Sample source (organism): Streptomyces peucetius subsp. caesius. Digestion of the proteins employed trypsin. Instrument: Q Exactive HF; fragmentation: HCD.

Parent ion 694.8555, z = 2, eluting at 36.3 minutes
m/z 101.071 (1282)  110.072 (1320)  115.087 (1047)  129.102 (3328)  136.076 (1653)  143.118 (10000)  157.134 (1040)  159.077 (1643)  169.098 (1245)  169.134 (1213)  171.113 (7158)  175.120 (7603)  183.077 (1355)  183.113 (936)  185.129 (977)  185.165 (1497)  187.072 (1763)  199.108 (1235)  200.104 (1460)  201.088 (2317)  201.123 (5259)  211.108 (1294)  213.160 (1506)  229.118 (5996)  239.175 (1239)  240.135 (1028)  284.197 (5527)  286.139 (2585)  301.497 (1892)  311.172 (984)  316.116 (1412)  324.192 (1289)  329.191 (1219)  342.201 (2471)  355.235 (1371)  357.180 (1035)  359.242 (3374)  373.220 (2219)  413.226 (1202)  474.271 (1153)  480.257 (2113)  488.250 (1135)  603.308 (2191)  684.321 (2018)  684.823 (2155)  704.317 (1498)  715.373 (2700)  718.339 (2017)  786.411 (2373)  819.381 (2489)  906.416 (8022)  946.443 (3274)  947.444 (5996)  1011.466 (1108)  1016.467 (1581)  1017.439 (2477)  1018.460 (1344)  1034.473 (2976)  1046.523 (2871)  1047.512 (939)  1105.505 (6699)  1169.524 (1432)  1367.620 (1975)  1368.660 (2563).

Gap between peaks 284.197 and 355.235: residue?
The two peaks differ by 71.038; this matches alanine (A), residue mass 71.037.

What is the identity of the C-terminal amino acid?
R = arginine.

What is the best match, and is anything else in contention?
GLIAQSTDEDALR 99%

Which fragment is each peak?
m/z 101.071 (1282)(Imm-Q)  110.072 (1320)(?)  115.087 (1047)(?)  129.102 (3328)(?)  136.076 (1653)(?)  143.118 (10000)(a2)  157.134 (1040)(internal IA-28)  159.077 (1643)(internal DA-28)  169.098 (1245)(?)  169.134 (1213)(?)  171.113 (7158)(b2)  175.120 (7603)(y1)  183.077 (1355)(?)  183.113 (936)(?)  185.129 (977)(internal IA)  185.165 (1497)(?)  187.072 (1763)(internal DA)  199.108 (1235)(?)  200.104 (1460)(internal AQ)  201.088 (2317)(?)  201.123 (5259)(?)  211.108 (1294)(?)  213.160 (1506)(?)  229.118 (5996)(?)  239.175 (1239)(?)  240.135 (1028)(?)  284.197 (5527)(b3)  286.139 (2585)(?)  301.497 (1892)(?)  311.172 (984)(?)  316.116 (1412)(internal EDA)  324.192 (1289)(?)  329.191 (1219)(?)  342.201 (2471)(?)  355.235 (1371)(b4)  357.180 (1035)(?)  359.242 (3374)(y3)  373.220 (2219)(?)  413.226 (1202)(?)  474.271 (1153)(y4)  480.257 (2113)(?)  488.250 (1135)(?)  603.308 (2191)(y5)  684.321 (2018)(?)  684.823 (2155)(?)  704.317 (1498)(?)  715.373 (2700)(?)  718.339 (2017)(y6)  786.411 (2373)(b8)  819.381 (2489)(y7)  906.416 (8022)(y8)  946.443 (3274)(?)  947.444 (5996)(?)  1011.466 (1108)(?)  1016.467 (1581)(y9-18)  1017.439 (2477)(y9-17)  1018.460 (1344)(?)  1034.473 (2976)(y9)  1046.523 (2871)(?)  1047.512 (939)(?)  1105.505 (6699)(y10)  1169.524 (1432)(?)  1367.620 (1975)(?)  1368.660 (2563)(?).

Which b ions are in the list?
b2, b3, b4 and b8.

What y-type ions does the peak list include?
y1, y3, y4, y5, y6, y7, y8, y9 and y10.

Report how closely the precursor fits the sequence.
m/z calculated: 694.8544. Resulting error: +1.5 ppm.